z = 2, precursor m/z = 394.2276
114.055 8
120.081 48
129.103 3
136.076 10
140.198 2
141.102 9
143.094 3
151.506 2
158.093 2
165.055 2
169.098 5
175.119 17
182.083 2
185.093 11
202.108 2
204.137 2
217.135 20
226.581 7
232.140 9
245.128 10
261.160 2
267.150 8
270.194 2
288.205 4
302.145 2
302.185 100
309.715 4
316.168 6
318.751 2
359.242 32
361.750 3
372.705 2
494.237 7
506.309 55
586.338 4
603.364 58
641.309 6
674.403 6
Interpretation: (ac)-AAPFALR
Posterior probability: 99%
Modified residues: acetylation on the N-terminus | Molecular formula: C37H58N10O9 | Calculated monoisotopic mass: 786.4388 Da | Error: +2.3 ppm | Bond coverage: 6 of 6 | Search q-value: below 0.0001 | Source protein: NADH dehydrogenase [ubiquinone] 1 alpha subcomplex subunit 6 (At3g12260, Q9LHI0) | Residues: 2-8 | Taxon: Arabidopsis thaliana | Precursor neutral mass: 786.441 Da
Labelled peaks: b1 = 114.055; Imm-F = 120.081; internal AP-CO = 141.102; y1-NH3 = 158.093; internal AP = 169.098; y1 = 175.119; b2 = 185.093; internal PF-CO = 217.135; internal PF = 245.128; y2-H2O = 270.194; y2 = 288.205; y5(2+) = 302.185; internal APF = 316.168; y3 = 359.242; y4 = 506.309; y5-NH3 = 586.338; y5 = 603.364; y6 = 674.403

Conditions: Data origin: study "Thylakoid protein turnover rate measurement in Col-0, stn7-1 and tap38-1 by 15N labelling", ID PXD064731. The sample derives from Arabidopsis thaliana. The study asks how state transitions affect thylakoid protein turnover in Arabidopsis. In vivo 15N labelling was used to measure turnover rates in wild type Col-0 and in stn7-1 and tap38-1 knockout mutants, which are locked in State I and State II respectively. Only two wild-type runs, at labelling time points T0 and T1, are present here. Recorded for this sample: strain: Col-0; genotype: wild type; treatment: 15N metabolic labelling. Digest: trypsin. The mass spectrometer used was Orbitrap Exploris 240, with HCD as the fragmentation method.